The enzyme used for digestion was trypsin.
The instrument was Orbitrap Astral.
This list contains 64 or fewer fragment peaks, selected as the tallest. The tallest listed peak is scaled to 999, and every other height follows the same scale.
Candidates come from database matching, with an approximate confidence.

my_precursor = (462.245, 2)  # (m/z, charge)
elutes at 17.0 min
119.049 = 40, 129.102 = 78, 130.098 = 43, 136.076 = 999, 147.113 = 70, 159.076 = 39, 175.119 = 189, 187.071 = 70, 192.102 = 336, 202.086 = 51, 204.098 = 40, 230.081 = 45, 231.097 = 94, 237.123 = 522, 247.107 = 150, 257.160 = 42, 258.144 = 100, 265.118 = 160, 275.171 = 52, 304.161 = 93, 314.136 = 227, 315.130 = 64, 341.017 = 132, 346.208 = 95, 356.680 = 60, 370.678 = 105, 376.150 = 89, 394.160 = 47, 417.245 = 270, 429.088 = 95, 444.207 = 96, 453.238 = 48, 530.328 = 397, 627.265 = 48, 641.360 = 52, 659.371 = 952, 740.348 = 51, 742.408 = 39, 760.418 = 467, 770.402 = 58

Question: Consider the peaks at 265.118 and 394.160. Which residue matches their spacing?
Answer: Spacing 129.042 -> glutamine (Q) with deamidation, residue mass 129.043.

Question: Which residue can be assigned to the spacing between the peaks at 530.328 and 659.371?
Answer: That is a gap of 129.043, so it matches glutamine (Q) with deamidation (residue mass 129.043).

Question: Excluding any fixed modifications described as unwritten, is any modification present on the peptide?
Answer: Yes. Mods: deamidation on Q3.

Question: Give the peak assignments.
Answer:
| m/z | ion |
|---|---|
| 175.119 | y1 |
| 304.161 | y2 |
| 417.245 | y3 |
| 530.328 | y4 |
| 659.371 | y5 |
| 760.418 | y6 |
| 265.118 | b2 |
| 394.160 | b3 |
| 641.360 | y5-H2O |
| 742.408 | y6-H2O |
| 247.107 | b2-H2O |
| 376.150 | b3-H2O |
| 237.123 | a2 |
| 453.238 | precursor-H2O++ |
| 231.097 | internal-TQ[Deamidated] |
| 136.076 | imm(Y) |

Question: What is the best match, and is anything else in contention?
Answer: YTQ[Deamidated]LIER, secure, 99%

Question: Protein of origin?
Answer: Small ribosomal subunit protein uS15 (rpsO, P0ADZ4), residues 78 to 84.